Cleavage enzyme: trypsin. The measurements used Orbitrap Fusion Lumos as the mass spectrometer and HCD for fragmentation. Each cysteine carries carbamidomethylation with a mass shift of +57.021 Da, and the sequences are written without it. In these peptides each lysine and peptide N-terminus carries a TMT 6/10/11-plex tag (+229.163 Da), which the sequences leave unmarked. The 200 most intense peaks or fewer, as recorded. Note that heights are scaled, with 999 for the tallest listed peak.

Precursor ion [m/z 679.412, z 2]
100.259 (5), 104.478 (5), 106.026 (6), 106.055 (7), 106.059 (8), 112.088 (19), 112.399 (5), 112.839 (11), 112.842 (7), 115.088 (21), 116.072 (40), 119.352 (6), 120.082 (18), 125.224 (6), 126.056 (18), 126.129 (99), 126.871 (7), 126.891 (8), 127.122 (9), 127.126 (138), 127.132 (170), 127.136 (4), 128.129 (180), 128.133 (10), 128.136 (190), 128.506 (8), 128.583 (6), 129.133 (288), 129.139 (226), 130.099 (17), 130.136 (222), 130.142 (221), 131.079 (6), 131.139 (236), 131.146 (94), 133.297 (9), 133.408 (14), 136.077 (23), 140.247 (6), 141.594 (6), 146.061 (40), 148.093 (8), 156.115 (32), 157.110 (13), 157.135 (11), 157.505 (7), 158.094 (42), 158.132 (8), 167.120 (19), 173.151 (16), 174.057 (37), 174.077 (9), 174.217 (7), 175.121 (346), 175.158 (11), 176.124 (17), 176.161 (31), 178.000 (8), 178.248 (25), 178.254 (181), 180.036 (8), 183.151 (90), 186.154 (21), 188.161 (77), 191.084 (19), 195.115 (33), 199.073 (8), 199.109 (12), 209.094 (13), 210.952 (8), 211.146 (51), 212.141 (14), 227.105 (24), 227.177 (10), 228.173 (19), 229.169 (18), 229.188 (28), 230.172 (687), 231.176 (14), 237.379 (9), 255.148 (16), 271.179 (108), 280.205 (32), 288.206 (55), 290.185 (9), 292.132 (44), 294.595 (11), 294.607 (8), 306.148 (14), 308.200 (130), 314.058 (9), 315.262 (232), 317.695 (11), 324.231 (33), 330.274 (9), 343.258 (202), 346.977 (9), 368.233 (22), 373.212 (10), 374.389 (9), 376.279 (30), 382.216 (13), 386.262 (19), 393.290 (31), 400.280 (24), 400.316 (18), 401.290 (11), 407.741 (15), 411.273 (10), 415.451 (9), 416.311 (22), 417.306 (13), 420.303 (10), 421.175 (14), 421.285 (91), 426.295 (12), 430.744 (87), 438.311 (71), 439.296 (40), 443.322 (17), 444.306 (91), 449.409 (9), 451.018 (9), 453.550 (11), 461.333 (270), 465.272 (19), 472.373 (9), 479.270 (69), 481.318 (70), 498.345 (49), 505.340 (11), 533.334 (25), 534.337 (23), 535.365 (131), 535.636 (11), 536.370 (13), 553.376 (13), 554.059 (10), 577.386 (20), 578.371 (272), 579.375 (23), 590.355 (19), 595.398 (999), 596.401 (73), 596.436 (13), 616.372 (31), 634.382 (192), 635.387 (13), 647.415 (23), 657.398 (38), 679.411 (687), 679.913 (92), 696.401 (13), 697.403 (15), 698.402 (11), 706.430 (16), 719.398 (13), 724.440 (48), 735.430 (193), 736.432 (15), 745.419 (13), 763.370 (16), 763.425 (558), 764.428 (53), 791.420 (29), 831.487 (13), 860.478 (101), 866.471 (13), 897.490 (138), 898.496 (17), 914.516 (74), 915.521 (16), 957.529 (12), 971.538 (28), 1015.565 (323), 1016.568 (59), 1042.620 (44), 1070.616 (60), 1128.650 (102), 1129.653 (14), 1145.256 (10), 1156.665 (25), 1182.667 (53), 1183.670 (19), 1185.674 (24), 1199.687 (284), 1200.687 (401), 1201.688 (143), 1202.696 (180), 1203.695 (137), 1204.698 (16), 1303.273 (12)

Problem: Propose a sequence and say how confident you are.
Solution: {"ITW(+3.99)EPPILR": "90%"}

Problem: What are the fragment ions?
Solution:
ion	m/z
y_5	595.398
p++	679.411
cleaved tag	230.172
b_4	763.425
y_1	175.121
y_8	1015.565
tag reporter	129.133
y_5-NH3	578.371
tag reporter	131.139
a_1	315.262
tag reporter	129.139
tag reporter	130.136
tag reporter	130.142
b_1	343.258
a_4	735.430
b_3	634.382
tag reporter	128.136
tag reporter	128.129
tag reporter	127.132
tag reporter	127.126
y_7-NH3	897.490
internal PPI	308.200
y_2-NH3	271.179
b_5	860.478
tag reporter	126.129
tag reporter	131.146
p++ M+1	679.913
internal PPIL	421.285
b_2	444.306
internal PI-CO	183.151
y_7	914.516
y_5 M+1	596.401
y_4-NH3	481.318
b_7	1070.616
y_8 M+1	1016.568
y_2	288.206
b_4 M+1	764.428
internal PI	211.146
y_4	498.345
y_6	724.440
internal TW(+3.99)	292.132
a_7	1042.620
y_1-NH3	158.094
internal PP	195.115
internal PIL	324.231
b_3-H2O	616.372
internal EP	227.105
y_5-NH3 M+1	579.375
a_2	416.311
R-NH3 immonium	112.088
internal PP-CO	167.120
y_1 M+1	176.124
y_7-NH3 M+1	898.496
y_6-H2O	706.430
y_7 M+1	915.521
a_4 M+1	736.432
internal TW(+3.99)E	421.175
cleaved tag M+1	231.176
y_1-H2O	157.110
internal EP-H2O	209.094
b_3 M+1	635.387
b_4-H2O	745.419
internal EP-CO	199.109
b_6	957.529
b_2-H2O	426.295
y_3	401.290
internal IL	227.177
tag reporter	128.133
tag reporter	127.122
tag reporter	127.136

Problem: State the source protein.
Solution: Tryptophanase (tnaA, Q24Q61), residues 449 to 457.

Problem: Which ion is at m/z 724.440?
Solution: m/z 724.440 = y_6; the last 6 residues (EPPILR), charge 1+.